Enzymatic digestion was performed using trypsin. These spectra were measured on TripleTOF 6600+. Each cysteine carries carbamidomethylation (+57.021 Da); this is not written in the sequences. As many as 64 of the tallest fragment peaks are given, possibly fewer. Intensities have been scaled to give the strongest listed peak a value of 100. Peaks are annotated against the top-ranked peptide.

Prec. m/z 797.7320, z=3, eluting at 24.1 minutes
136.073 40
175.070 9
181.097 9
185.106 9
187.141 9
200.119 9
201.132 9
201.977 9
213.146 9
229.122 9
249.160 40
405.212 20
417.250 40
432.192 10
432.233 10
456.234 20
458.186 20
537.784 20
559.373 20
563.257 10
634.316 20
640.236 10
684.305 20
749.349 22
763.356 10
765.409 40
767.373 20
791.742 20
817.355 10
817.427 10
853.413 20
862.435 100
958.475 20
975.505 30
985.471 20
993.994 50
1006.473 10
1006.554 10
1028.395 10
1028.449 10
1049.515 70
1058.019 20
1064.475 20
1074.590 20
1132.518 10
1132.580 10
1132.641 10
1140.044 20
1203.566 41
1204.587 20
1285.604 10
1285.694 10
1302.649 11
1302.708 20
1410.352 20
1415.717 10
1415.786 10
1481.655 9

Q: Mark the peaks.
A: 634.316 is y5, 749.349 is y6, 862.435 is y7, 975.505 is y8, 1074.590 is y9, 537.784 is y9++, 1302.649 is y11, 765.409 is y13++, 993.994 is y17++, 1058.019 is y18++, 405.212 is b3, 1203.566 is b10, 958.475 is y8-NH3, 985.471 is y17-NH3++, 1049.515 is y18-NH3++, 249.160 is a2, 791.742 is p-H2O+++, 458.186 is int NDDI, 136.073 is immonium Y

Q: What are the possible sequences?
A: IYQNDDININNVILDDDTKR
Match confidence: confident

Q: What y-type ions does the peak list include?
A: y5, y6, y7, y8, y9, y11, y13, y17 and y18.

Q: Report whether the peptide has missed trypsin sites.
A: 1 found, after K19.